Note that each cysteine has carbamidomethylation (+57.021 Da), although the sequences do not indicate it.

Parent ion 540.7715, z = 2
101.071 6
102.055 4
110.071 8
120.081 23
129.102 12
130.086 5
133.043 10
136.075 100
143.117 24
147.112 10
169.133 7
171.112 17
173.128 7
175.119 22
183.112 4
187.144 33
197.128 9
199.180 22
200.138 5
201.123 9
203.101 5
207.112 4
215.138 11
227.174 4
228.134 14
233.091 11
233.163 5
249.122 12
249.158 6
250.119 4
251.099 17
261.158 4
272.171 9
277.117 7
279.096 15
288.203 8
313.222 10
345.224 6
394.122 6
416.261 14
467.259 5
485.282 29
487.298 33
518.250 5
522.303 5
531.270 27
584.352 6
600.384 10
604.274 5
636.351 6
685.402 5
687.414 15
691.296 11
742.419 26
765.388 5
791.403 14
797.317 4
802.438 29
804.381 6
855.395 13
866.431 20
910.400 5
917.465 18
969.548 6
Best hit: YDDSLAAGLR (prob. 0.99)
Mods: none
Chemical formula: C46H73N13O17
Precursor error: +3.4 ppm
Neutral mass: 1079.528 Da
Fragment annotation: imm Y at 136.075, y(1) at 175.119, a(2) at 251.099, b(2) at 279.096, y(2) at 288.203, y(3) at 345.224, b(3) at 394.122, y(4) at 416.261, y(5) at 487.298, y(6) at 600.384, y(7) at 687.414, y(8) at 802.438, y(9) at 917.465

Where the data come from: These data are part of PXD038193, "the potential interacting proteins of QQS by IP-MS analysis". The biological material was derived from Arabidopsis thaliana. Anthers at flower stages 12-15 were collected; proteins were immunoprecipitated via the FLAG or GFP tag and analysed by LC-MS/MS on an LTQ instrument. Sample details: material: anthers; time: flower stage 12-15; genotype: QQS overexpression (35S:QQS-Flag); extract: anti-FLAG immunoprecipitation. Digest: trypsin. Mass spectrometer LTQ, fragmentation HCD.